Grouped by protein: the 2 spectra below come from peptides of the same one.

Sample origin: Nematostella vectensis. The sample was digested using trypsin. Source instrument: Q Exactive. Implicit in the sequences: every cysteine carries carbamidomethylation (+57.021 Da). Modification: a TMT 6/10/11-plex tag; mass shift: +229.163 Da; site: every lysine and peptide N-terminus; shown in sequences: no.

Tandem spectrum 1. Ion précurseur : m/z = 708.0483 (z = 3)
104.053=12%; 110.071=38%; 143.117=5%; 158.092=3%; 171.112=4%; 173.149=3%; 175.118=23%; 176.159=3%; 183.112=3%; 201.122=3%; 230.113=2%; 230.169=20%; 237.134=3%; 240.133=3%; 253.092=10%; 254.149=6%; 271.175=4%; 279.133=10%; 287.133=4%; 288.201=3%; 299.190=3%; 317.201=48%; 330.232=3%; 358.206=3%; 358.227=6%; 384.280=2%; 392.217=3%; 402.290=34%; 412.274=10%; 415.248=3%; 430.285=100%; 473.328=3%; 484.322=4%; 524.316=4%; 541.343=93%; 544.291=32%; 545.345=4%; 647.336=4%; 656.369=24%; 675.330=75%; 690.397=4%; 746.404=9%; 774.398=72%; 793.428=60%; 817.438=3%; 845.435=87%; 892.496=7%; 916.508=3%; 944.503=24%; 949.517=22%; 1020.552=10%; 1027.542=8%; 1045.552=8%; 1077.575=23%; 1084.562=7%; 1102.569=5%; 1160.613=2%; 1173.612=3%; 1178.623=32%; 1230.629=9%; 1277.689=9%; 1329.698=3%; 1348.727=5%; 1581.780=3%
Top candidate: QGEMVAVTGAGVHDGPVLR
Estimated confidence: very high
Fragment annotation:
104.053,immonium M
110.071,immonium H
143.117,VA-CO internal
158.092,y1-NH3
171.112,VA internal
175.118,y1
183.112,VT-H2O internal
201.122,VT internal
230.113,TGA internal
230.169,cleaved tag
237.134,VH internal
253.092,HD internal
254.149,GPV internal
271.175,y5^2+
287.133,TGAG internal
288.201,y2
330.232,a1
358.227,b1
415.248,b2
484.322,y4
524.316,y5-NH3
541.343,y5
544.291,b3
647.336,a4
656.369,y6
675.330,b4
746.404,a5
774.398,b5
793.428,y7
817.438,a6
845.435,b6
892.496,y8
916.508,a7
944.503,b7
949.517,y9
1020.552,y10
1027.542,b8-H2O
1045.552,b8
1077.575,y11
1084.562,b9-H2O
1102.569,b9
1160.613,y12-H2O
1173.612,b10
1178.623,y12
1230.629,b11
1277.689,y13
1329.698,b12
1348.727,y14
1581.780,b14

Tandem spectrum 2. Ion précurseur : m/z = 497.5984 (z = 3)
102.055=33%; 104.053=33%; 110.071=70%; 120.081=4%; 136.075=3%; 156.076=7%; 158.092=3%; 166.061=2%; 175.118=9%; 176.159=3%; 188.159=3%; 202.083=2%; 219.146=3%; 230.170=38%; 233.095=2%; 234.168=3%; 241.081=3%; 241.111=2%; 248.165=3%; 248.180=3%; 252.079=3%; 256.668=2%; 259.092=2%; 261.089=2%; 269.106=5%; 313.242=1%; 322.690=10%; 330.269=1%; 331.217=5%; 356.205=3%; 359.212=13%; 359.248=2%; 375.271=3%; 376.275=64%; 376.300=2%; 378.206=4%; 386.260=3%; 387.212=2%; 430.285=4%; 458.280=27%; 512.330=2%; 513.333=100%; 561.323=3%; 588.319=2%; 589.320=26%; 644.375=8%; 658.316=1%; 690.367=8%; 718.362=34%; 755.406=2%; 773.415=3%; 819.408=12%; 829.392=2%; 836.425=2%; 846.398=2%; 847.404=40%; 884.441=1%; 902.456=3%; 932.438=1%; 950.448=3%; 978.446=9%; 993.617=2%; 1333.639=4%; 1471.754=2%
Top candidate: EVMEEMHK
Estimated confidence: very high
Fragment annotation:
102.055,immonium E
104.053,immonium M
110.071,immonium H
230.170,cleaved tag
233.095,ME-CO internal
241.081,EE-H2O internal
241.111,MH-CO internal
259.092,EE internal
261.089,ME internal
269.106,MH internal
322.690,y3^2+
331.217,a1
359.212,b1
359.248,y1-NH3
376.275,y1
378.206,y4-H2O^2+
387.212,y4^2+
430.285,a2
458.280,b2
513.333,y2
561.323,a3
589.320,b3
644.375,y3
690.367,a4
718.362,b4
755.406,y4-H2O
773.415,y4
819.408,a5
829.392,b5-H2O
847.404,b5
884.441,y5-H2O
902.456,y5
950.448,a6
978.446,b6

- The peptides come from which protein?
  Calcium-transporting ATPase (NEMVEDRAFT_v1g166010, A7S3H9).

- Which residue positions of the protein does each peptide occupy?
  EVMEEMHK (572-579), QGEMVAVTGAGVHDGPVLR (724-742).

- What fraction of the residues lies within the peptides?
  Coverage = 27/1075 residues = 3%.